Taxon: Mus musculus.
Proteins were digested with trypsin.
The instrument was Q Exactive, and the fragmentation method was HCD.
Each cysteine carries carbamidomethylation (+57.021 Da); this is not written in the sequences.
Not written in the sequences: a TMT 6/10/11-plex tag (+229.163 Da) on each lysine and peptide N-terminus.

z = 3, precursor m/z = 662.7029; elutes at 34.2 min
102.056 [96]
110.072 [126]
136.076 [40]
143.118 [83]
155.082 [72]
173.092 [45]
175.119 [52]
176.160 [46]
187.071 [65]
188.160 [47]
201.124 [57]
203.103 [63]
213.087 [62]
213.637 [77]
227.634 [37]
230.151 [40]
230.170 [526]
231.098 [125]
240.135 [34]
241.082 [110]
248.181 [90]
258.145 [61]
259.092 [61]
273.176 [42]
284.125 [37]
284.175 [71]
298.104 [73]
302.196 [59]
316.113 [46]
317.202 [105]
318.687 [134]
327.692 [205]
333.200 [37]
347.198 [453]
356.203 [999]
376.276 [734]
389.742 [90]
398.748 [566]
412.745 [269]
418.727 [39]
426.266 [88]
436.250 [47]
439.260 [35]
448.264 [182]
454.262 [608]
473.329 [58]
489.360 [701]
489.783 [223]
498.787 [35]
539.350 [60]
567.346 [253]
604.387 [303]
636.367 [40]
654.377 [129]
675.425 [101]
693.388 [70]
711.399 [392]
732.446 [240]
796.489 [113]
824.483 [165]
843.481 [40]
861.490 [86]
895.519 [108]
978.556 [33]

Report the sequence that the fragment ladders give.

In neutral form, the 3+ precursor at m/z 662.7029 has a mass of 1985.087 Da.

y series, read from the C-terminus, beginning at water plus a proton (19.018):
y1 376.276: +357.258 = K(+229.16)
y2 489.360: +113.084 = L/I
y3 604.387: +115.027 = D
y4 675.425: +71.038 = A
y5 732.446: +57.021 = G
y6 861.490: +129.044 = E
Whole peptide (MH+) minus the last y ion: 1124.60 = an unread stretch

b series from the N-terminal end, starting value H+ (1.007):
b1 317.202: +316.195 = S with the terminal +229.16
b2 454.262: +137.060 = H
b3 567.346: +113.084 = L/I
b4 654.377: +87.031 = S
b5 711.399: +57.022 = G
b6 824.483: +113.084 = L/I
b7 895.519: +71.036 = A

The complement of y 861.490 lies 230.09 from b 895.519: a gap, perhaps E + T, or M + V

So far the sequence reads SHLSGLA[230.09 Da]EGADLK, with masses in place of the unread parts. L = Leu or Ile.

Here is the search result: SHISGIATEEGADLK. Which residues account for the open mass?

TE weighs 230.090, for the gap of 230.09.
Peptide mass: 1985.084 Da (calculated).

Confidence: 99%
Peaks accounted for: {"102.056": "immonium E", "110.072": "immonium H", "155.082": "int. AT-H2O", "173.092": "int. AT", "187.071": "int. EG", "201.124": "int. IS", "203.103": "int. TE-CO", "213.087": "int. TE-H2O", "227.634": "b2++", "230.170": "tag ion", "231.098": "int. TE", "240.135": "int. ISG-H2O", "241.082": "int. EE-H2O", "258.145": "int. ISG", "259.092": "int. EE", "284.175": "b3++", "298.104": "int. EEG-H2O", "316.113": "int. EEG", "317.202": "b1+", "318.687": "b4-H2O++", "327.692": "b4++", "347.198": "b5-H2O++", "356.203": "b5++", "376.276": "y1+", "412.745": "b6++", "426.266": "a2+", "436.250": "b2-H2O+", "439.260": "b7-H2O++", "448.264": "b7++", "454.262": "b2+", "489.360": "y2+", "489.783": "b8-H2O++", "498.787": "b8++", "539.350": "a3+", "567.346": "b3+", "604.387": "y3+", "636.367": "b4-H2O+", "654.377": "b4+", "675.425": "y4+", "693.388": "b5-H2O+", "711.399": "b5+", "732.446": "y5+", "796.489": "a6+", "824.483": "b6+", "843.481": "y6-H2O+", "861.490": "y6+", "895.519": "b7+", "978.556": "b8-H2O+"}